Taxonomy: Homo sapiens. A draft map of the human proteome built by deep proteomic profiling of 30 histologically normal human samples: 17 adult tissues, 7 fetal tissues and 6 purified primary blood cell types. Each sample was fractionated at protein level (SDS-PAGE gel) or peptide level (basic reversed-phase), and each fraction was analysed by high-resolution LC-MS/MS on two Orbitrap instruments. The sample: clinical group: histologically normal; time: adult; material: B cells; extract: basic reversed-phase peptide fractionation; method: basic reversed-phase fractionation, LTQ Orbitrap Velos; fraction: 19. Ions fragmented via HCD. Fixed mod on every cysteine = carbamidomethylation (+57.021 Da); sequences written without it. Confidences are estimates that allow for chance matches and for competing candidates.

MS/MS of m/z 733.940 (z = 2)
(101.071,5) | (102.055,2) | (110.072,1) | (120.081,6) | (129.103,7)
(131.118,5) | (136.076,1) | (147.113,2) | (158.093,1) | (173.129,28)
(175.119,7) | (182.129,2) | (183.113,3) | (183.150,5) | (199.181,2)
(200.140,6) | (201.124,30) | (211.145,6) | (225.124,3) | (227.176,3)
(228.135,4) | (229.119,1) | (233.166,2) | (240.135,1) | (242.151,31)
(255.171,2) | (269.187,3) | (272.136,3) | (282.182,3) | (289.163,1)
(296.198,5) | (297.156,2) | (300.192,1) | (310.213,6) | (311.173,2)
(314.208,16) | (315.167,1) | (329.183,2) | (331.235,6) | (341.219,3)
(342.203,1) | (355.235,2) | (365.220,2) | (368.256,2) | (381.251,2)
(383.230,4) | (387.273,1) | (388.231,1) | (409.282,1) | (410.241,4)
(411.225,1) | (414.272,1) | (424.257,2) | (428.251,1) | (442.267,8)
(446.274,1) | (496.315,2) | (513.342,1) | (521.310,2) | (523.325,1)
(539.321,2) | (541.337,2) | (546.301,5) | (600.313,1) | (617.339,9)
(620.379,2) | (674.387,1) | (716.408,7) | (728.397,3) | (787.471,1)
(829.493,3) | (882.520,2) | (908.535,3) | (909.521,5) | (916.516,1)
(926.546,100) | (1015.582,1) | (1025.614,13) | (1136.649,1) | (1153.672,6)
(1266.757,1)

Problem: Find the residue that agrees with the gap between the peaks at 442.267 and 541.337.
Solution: The gap equals 99.070 and corresponds to valine (V), which has a residue mass of 99.068.

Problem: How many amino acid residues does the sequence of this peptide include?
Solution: 14 residues in total.

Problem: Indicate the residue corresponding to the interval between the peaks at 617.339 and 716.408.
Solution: Peak-to-peak difference 99.069; matches valine (V), residue mass 99.068.

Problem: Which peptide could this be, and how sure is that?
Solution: SLLQVPLVAGTVNR
Est. probability: 99%
Could also be: none

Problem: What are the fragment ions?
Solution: 926.546 (y9); 242.151 (internal LQ); 201.124 (b2); 173.129 (a2); 314.208 (b3); 1025.614 (y10); 617.339 (y6); 442.267 (b4); 175.119 (y1); 716.408 (y7); 211.145 (internal PL); 310.213 (internal VPL); 200.140 (internal QV-CO); 1153.672 (y11); 101.071 (imm. Q); 909.521 (y9-NH3); 296.198 (b3-H2O); 183.150 (internal PL-CO); 546.301 (y5); 228.135 (internal QV); 183.113 (b2-H2O); 829.493 (y8); 272.136 (y2-NH3); 341.219 (internal LQV); 227.176 (internal LL); 908.535 (y9-H2O); 541.337 (b5); 381.251 (internal PLVA); 329.183 (internal VAGT); 199.181 (internal LL-CO); 539.321 (internal PLVAGT); 355.235 (internal LLQ); 620.379 (b6-H2O); 424.257 (b4-H2O); 297.156 (internal TVN-H2O); 289.163 (y2); 414.272 (a4); 1136.649 (y11-NH3); 600.313 (y6-NH3); 513.342 (a5); 315.167 (internal TVN); 158.093 (y1-NH3); 523.325 (b5-H2O); 409.282 (internal VPLV); 1266.757 (y12); 388.231 (y3)

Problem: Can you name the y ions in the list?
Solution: y1, y2, y3, y5, y6, y7, y8, y9, y10, y11 and y12.

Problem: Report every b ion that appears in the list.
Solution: b2, b3, b4 and b5.

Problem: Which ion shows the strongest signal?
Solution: The peak at m/z 926.546 is assigned to y9, which represents the last 9 residues (PLVAGTVNR), charge 1+.

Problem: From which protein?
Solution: Eukaryotic translation initiation factor 6 (EIF6, P56537), residues 175 to 188.